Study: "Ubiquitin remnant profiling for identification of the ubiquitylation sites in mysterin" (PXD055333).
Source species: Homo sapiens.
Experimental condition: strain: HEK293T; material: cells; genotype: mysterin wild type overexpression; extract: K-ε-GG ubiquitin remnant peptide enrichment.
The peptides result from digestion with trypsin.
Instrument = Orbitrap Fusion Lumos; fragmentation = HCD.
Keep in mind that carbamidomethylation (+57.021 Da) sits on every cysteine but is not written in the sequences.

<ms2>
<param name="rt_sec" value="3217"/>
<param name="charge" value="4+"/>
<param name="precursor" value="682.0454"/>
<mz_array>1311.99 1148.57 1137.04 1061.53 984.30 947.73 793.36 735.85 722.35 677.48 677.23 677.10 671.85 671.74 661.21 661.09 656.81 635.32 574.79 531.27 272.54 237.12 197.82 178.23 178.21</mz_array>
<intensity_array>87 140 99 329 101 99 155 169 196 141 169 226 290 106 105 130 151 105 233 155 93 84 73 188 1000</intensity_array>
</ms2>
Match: EK[GG]TYSECEDGTYSPEISWHHR
Probability correct: 0.90
Modified residues: a diglycine remnant of ubiquitin on K2
Elemental formula: C116H165N33O42S
Precursor mass error: +0.5 ppm
Intensity explained: 27%
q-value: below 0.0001
Taxon: Homo sapiens
Neutral mass: 2724.152 Da
Peaks accounted for: 237.12 [b3^2+], 531.27 [y8^2+], 574.79 [y9^2+], 635.32 [y4], 722.35 [y5], 1061.53 [y8], 1148.57 [y9]